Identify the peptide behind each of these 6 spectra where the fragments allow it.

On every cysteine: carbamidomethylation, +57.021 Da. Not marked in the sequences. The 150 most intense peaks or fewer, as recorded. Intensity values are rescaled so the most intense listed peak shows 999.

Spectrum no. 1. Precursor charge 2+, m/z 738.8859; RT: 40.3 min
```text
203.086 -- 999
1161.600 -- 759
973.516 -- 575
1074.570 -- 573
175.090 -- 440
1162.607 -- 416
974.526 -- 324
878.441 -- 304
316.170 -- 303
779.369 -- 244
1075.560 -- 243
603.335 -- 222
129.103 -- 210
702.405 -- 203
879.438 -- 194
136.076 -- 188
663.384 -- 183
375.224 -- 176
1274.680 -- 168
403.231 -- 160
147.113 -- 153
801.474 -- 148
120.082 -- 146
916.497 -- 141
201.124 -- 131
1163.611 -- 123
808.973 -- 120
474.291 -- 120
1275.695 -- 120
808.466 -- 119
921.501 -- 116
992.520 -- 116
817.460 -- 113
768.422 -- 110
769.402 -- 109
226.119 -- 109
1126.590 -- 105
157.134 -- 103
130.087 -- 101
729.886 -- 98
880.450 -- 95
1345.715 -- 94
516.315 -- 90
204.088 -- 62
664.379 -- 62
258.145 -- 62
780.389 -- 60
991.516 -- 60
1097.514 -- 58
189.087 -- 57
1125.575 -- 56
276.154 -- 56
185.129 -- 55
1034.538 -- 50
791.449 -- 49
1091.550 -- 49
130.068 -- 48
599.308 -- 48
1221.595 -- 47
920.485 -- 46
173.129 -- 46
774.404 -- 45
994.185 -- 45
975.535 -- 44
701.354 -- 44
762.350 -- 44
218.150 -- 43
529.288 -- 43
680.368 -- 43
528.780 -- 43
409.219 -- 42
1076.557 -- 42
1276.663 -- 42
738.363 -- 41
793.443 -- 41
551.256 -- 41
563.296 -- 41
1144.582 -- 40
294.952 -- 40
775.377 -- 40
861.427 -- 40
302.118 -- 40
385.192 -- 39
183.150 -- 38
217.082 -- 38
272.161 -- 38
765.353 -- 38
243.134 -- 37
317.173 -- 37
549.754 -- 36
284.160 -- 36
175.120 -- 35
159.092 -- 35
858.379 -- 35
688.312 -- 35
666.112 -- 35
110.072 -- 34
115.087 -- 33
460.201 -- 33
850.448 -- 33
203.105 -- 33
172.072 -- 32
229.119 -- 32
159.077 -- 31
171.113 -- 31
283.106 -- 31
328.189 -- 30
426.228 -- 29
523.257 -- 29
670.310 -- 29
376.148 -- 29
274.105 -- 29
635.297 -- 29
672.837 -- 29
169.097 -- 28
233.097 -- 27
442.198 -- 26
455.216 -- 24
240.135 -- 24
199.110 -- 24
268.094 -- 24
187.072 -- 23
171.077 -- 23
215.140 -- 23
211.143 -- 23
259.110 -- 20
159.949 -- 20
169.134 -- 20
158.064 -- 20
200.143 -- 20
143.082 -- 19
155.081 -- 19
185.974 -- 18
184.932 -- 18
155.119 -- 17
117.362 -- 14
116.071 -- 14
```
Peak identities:
m/z 129.103: y1-H2O
m/z 130.087: y1-NH3
m/z 147.113: y1
m/z 157.134: AL-CO internal
m/z 159.077: TG internal
m/z 171.077: ST-H2O internal
m/z 173.129: LS-CO internal
m/z 175.090: a2
m/z 185.129: AL internal
m/z 189.087: ST internal
m/z 201.124: LS internal
m/z 203.086: b2
m/z 204.088: b2 isotope
m/z 229.119: VE internal
m/z 258.145: y2-H2O
m/z 272.161: ALS internal
m/z 274.105: TGD internal
m/z 276.154: y2
m/z 316.170: b3
m/z 317.173: b3 isotope
m/z 328.189: VVE internal
m/z 375.224: y3
m/z 385.192: b4-H2O
m/z 474.291: y4
m/z 528.780: y10-H2O++
m/z 603.335: y5
m/z 702.405: y6
m/z 729.886: precursor-H2O++
m/z 775.377: b8
m/z 801.474: y7
m/z 916.497: y8
m/z 973.516: y9
m/z 974.526: y9 isotope
m/z 975.535: y9 2nd isotope
m/z 1074.570: y10
m/z 1144.582: y11-NH3
m/z 1161.600: y11
m/z 1162.607: y11 isotope
m/z 1163.611: y11 2nd isotope
m/z 1274.680: y12
m/z 1345.715: y13
Rank 1: MALSTGDVVEVVEK (confident)

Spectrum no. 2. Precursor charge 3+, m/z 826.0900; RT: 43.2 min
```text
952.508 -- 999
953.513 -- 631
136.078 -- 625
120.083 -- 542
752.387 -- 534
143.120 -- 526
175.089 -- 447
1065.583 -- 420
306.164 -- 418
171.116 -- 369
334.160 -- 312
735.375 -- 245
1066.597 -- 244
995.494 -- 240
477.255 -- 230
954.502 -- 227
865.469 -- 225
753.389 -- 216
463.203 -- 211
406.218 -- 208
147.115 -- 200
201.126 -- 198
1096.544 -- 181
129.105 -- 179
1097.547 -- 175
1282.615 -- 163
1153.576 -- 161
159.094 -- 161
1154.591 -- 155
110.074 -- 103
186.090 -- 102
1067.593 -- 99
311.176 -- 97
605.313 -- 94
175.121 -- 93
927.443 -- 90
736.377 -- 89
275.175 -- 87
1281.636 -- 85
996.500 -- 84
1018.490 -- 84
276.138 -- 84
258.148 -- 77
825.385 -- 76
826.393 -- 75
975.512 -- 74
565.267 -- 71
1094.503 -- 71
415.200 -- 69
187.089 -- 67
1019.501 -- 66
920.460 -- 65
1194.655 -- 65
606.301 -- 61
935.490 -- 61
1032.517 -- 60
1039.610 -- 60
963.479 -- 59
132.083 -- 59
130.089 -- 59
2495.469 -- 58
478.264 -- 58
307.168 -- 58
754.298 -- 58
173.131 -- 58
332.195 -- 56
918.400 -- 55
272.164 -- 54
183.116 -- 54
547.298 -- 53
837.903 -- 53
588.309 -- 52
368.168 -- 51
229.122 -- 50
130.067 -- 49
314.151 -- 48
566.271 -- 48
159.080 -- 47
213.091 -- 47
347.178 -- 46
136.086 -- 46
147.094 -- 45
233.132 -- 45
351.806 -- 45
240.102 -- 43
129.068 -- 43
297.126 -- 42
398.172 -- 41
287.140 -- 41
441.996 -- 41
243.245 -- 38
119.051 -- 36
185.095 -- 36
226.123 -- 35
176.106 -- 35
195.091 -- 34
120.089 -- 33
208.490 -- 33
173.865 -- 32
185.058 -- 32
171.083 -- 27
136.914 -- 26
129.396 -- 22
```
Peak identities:
m/z 120.083: imm F
m/z 130.089: y1-NH3
m/z 136.078: imm Y
m/z 147.115: y1
m/z 173.131: a2
m/z 183.116: b2-H2O
m/z 201.126: b2
m/z 258.148: b3
m/z 588.309: y5-NH3
m/z 735.375: y6-NH3
m/z 736.377: y6-NH3 isotope
m/z 927.443: b16-H2O++
m/z 935.490: y8-NH3
Rank 1: VTGYRDPYTEQTISLFQAMKK (tentative)

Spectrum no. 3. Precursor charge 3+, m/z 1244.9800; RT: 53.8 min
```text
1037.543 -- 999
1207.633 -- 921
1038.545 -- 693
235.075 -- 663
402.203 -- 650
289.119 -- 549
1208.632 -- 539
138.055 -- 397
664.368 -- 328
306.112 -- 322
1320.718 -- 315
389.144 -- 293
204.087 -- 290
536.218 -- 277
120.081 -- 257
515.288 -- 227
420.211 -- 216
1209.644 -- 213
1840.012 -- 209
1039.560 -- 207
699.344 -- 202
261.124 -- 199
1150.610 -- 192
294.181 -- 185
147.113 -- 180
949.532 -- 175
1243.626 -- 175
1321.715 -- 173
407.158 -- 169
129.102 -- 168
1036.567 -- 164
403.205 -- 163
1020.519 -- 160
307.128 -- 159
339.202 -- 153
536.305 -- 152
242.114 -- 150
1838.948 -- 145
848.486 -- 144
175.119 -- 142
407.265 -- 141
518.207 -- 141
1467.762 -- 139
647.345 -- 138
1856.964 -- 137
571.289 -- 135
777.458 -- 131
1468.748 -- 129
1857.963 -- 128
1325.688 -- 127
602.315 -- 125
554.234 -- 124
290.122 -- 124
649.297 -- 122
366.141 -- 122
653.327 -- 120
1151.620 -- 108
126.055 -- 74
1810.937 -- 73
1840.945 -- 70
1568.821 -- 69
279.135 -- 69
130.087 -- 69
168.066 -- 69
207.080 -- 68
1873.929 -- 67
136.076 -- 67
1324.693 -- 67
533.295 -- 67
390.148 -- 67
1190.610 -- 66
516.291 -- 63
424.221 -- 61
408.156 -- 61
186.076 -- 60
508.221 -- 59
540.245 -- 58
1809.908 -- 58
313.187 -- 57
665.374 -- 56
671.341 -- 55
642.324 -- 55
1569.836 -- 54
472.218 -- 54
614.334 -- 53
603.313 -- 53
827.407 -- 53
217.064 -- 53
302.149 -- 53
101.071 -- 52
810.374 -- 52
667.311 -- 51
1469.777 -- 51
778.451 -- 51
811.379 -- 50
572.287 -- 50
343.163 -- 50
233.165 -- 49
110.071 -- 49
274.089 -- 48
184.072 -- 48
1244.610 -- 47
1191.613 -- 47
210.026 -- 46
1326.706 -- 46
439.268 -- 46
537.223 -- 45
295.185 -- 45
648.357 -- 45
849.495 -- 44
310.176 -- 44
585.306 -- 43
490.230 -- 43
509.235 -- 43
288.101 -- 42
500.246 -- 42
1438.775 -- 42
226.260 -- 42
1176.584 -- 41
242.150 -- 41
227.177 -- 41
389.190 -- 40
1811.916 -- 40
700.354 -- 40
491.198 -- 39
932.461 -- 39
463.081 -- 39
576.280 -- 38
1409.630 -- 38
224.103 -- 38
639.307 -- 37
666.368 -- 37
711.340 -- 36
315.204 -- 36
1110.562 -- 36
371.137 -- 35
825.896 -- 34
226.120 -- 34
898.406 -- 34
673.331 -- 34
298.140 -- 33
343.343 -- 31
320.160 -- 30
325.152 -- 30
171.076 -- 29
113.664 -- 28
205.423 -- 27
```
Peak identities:
m/z 101.071: imm Q
m/z 120.081: imm F
m/z 129.102: y1-H2O
m/z 130.087: y1-NH3
m/z 147.113: y1
m/z 288.101: MSS-H2O internal
m/z 294.181: y2
m/z 295.185: y2 isotope
m/z 306.112: MSS internal
m/z 313.187: AIQ internal
m/z 407.158: MSST internal
m/z 407.265: y3
m/z 536.305: y4
m/z 647.345: y5-NH3
m/z 664.368: y5
m/z 665.374: y5 isotope
m/z 777.458: y6
m/z 848.486: y7
m/z 849.495: y7 isotope
m/z 949.532: y8
m/z 1036.567: y9
m/z 1150.610: y10
m/z 1151.620: y10 isotope
m/z 1190.610: y11-NH3
m/z 1191.613: y11-NH3 isotope
m/z 1207.633: y11
m/z 1208.632: y11 isotope
m/z 1209.644: y11 2nd isotope
m/z 1320.718: y12
m/z 1321.715: y12 isotope
m/z 1568.821: y14
m/z 1569.836: y14 isotope
m/z 1873.929: y17
Rank 1: PN[+0.9840]NVKVAVCDIPPRGLKMSSTFIGNSTAIQELFK (tentative); alternatively PNN[+0.9840]VKVAVCDIPPRGLKMSSTFIGNSTAIQELFK (doubtful); alternatively PNNVKVAVCDIPPRGLKMSSTFIGNSTAIQELFK as its M+1 isotope (doubtful)

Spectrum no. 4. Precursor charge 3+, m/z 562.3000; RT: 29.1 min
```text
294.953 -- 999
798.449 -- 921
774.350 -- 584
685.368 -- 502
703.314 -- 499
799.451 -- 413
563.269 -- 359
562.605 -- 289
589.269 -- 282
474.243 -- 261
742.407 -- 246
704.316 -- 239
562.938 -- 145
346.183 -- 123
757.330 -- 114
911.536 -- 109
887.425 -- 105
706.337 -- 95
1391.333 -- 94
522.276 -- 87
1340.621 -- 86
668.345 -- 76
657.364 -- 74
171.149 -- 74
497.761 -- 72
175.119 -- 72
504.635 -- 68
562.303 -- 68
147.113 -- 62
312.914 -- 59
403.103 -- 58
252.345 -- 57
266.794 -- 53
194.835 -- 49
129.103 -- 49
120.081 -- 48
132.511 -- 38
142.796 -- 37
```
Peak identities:
m/z 175.119: y1
m/z 346.183: y3
m/z 474.243: y4
m/z 589.269: y5
m/z 668.345: b6-NH3
m/z 685.368: b6
m/z 703.314: y6
m/z 704.316: y6 isotope
m/z 757.330: y7-NH3
m/z 774.350: y7
m/z 798.449: b7
m/z 799.451: b7 isotope
m/z 887.425: y8
m/z 911.536: b8
Rank 1: KN[+0.9840]GRVEIIANDQGNR (fairly confident)

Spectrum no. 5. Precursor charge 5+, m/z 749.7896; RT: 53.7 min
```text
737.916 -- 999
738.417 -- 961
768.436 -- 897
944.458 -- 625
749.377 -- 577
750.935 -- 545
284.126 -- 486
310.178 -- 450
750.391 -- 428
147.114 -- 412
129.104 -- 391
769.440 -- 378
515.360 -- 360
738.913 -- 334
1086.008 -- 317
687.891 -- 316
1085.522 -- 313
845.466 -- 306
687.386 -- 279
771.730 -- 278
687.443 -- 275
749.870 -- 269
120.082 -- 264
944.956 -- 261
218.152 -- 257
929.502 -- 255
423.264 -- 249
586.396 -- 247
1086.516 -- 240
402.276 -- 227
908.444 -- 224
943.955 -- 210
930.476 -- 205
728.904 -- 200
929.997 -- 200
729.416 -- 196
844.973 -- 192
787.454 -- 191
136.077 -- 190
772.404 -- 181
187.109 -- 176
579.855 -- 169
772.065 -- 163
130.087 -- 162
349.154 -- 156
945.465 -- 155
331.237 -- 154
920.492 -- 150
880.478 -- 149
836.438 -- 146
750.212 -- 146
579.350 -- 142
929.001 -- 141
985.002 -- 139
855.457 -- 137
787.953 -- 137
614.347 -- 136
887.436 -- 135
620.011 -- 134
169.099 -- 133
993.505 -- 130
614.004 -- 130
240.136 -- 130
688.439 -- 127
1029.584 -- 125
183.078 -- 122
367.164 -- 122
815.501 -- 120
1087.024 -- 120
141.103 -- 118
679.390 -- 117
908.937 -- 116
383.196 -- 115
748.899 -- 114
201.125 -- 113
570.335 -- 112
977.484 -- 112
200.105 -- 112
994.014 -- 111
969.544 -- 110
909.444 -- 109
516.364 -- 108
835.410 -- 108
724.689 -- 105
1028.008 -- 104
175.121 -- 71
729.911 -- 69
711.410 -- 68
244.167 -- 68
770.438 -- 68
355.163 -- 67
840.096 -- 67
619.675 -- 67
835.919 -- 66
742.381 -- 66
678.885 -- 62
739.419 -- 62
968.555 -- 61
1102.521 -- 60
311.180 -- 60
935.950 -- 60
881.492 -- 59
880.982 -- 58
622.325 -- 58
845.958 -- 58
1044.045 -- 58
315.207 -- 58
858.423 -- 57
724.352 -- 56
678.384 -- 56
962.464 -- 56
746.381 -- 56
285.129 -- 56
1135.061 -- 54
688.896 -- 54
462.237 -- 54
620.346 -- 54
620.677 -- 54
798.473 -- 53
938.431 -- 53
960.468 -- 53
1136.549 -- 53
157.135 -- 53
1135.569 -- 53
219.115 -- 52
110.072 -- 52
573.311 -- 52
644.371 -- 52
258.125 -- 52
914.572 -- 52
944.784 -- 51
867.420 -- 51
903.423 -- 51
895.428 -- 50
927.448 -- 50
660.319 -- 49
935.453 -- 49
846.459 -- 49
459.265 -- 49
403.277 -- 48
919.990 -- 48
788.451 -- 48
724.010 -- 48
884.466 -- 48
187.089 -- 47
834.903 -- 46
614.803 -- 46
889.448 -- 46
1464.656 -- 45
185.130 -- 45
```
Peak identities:
m/z 120.082: imm F
m/z 129.104: y1-H2O
m/z 130.087: y1-NH3
m/z 141.103: AP-CO internal
m/z 147.114: y1
m/z 157.135: AL-CO internal
m/z 169.099: AP internal
m/z 185.130: AL internal
m/z 200.105: AQ internal
m/z 201.125: y2-NH3
m/z 218.152: y2
m/z 219.115: FA internal
m/z 240.136: APA internal
m/z 284.126: PAD internal
m/z 285.129: PAD internal isotope
m/z 331.237: y3
m/z 355.163: APAD internal
m/z 383.196: PADV internal
m/z 402.276: y4
m/z 403.277: y4 isotope
m/z 515.360: y5
m/z 516.364: y5 isotope
m/z 570.335: y11-H2O++
m/z 579.350: y11++
m/z 579.855: y11++ isotope
m/z 586.396: y6
m/z 619.675: y18+++
m/z 620.011: y18+++ isotope
m/z 620.346: y18+++ 2nd isotope
m/z 620.677: y18+++ 3rd isotope
m/z 678.384: y13-H2O++
m/z 678.885: y13-NH3++
m/z 687.386: y13++
m/z 687.443: y7
m/z 687.891: y13++ isotope
m/z 724.689: b21+++
m/z 728.904: y14-H2O++
m/z 729.416: y14-NH3++
m/z 729.911: y14-NH3++ isotope
m/z 737.916: y14++
m/z 738.417: y14++ isotope
m/z 738.913: y14++ 2nd isotope
m/z 739.419: y14++ 3rd isotope
m/z 746.381: precursor-NH3^5
m/z 787.454: y15++
m/z 787.953: y15++ isotope
m/z 788.451: y15++ 2nd isotope
m/z 798.473: y8-NH3
m/z 815.501: y8
m/z 836.438: y16-NH3++
m/z 844.973: y16++
m/z 880.478: y17++
m/z 880.982: y17++ isotope
m/z 914.572: y9
m/z 919.990: y18-H2O++
m/z 920.492: y18-NH3++
m/z 929.001: y18++
m/z 929.502: y18++ isotope
m/z 929.997: y18++ 2nd isotope
m/z 944.458: b27+++
m/z 944.784: b27+++ isotope
m/z 977.484: b28+++
m/z 993.505: b19++
m/z 994.014: b19++ isotope
m/z 1029.584: y10
Rank 1: [+42.0106]-NSGGEAQAKKLGNNCVFAPADVTSEKDVQTALALAK (fairly confident)

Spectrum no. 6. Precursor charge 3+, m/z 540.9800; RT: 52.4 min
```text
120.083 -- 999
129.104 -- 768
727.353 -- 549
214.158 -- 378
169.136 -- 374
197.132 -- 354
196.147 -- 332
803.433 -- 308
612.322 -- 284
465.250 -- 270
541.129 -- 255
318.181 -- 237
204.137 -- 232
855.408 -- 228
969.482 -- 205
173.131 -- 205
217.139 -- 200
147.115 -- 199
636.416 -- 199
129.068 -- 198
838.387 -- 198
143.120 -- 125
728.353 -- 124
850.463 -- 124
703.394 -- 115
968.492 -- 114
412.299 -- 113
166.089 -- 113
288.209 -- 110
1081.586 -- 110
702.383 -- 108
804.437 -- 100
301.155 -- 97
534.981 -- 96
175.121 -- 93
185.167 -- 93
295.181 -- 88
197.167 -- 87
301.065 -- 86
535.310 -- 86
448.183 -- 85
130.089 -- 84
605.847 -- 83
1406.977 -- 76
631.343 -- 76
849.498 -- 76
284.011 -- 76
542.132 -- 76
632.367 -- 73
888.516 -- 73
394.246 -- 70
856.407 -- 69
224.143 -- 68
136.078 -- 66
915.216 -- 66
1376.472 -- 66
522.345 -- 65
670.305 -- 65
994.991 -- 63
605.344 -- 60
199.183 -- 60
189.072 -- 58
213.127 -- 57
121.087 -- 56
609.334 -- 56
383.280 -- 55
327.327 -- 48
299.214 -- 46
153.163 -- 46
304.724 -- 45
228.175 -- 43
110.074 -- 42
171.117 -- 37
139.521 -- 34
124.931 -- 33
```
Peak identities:
m/z 120.083: imm F
m/z 121.087: imm F isotope
m/z 129.104: y1-H2O
m/z 130.089: y1-NH3
m/z 143.120: a1
m/z 147.115: y1
m/z 171.117: b1
m/z 204.137: y2
m/z 301.155: y3-NH3
m/z 318.181: y3
m/z 394.246: b3-H2O
m/z 465.250: y4
m/z 522.345: b4-H2O
m/z 534.981: precursor-H2O+++
m/z 605.344: y10++
m/z 605.847: y10++ isotope
m/z 612.322: y5
m/z 636.416: b5-NH3
m/z 727.353: y6
m/z 728.353: y6 isotope
m/z 838.387: y7-NH3
m/z 855.408: y7
m/z 856.407: y7 isotope
m/z 968.492: y8
m/z 1081.586: y9
Rank 1: [+42.0106]-KIQKLLQDFFNGK (confident)

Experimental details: The biological material was derived from Homo sapiens. Note that fragmentation was by HCD.